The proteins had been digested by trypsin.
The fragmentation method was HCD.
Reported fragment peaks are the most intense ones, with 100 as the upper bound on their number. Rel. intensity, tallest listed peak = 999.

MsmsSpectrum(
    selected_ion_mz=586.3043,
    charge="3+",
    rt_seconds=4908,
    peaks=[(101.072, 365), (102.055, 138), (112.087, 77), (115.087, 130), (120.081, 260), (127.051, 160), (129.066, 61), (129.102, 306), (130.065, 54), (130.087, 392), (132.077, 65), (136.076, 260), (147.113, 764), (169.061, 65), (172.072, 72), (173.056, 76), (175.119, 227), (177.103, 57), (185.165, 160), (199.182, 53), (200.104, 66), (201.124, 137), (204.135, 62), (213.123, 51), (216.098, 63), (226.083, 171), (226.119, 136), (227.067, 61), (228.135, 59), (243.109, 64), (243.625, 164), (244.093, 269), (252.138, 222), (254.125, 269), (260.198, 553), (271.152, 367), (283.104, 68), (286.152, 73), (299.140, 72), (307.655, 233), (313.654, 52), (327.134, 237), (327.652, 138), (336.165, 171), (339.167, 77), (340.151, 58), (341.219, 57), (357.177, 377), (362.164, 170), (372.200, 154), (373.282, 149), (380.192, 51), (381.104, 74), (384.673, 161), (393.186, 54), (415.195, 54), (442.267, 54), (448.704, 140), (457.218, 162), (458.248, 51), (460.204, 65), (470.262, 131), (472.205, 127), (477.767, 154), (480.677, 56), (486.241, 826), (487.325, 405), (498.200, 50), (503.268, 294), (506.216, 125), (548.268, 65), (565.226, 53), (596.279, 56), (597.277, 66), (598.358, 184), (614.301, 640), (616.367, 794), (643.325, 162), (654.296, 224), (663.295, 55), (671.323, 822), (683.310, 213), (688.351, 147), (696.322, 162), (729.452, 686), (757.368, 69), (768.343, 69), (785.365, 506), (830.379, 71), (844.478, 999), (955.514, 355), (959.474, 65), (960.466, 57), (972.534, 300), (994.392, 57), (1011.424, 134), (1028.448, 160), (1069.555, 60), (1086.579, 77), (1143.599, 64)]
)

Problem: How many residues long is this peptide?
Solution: 15 amino acid residues.

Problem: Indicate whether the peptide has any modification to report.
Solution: The answer is no.

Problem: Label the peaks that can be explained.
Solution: y1+ +K at 147.113, y2+ +I at 260.198, y3+ +L at 373.282, y4+ +N at 487.325, y5+ +E at 616.367, y6+ +L at 729.452, y7+ +D at 844.478, y8+ +Q at 972.534, y9+ +N at 1086.579, y10+ +G at 1143.599, b2+ +NR at 271.152, b3+ +T at 372.200, b4+ +N at 486.241, b4++ at 243.625, b5+ +Q at 614.301, b5++ at 307.655, b6+ +G at 671.323, b6++ at 336.165, b7+ +N at 785.365, b7++ at 393.186, b8++ +Q at 457.218, b9+ +D at 1028.448, y1-H2O+ at 129.102, y1-NH3+ at 130.087, y5-H2O+ at 598.358, y8-NH3+ at 955.514, y8-H2O++ at 477.767, y9-NH3+ at 1069.555, b2-NH3+ at 254.125, b5-NH3+ at 597.277, b5-NH3++ at 299.140, b6-NH3+ at 654.296, b6-NH3++ at 327.652, b7-NH3+ at 768.343, b7-NH3++ at 384.673, b8-NH3++ at 448.704, b9-NH3+ at 1011.424, b9-NH3++ at 506.216, a4+ at 458.248, a6+ at 643.325, a7+ at 757.368, int GN at 172.072, int TN at 216.098, int NL at 228.135, int NQ at 243.109, int QD at 244.093, int NLI at 341.219, int QDL at 357.177, int LENL at 470.262, int DLEN at 472.205, imm(Q) at 101.072, imm(E) at 102.055, imm(R-NH3) at 112.087

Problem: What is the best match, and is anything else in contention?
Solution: {"NRTNQGNQDLENLIK": "99%"}

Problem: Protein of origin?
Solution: Sciellin (SCEL, O95171), residues 441 to 455.

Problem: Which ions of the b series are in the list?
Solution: b2, b3, b4, b5, b6, b7, b8 and b9.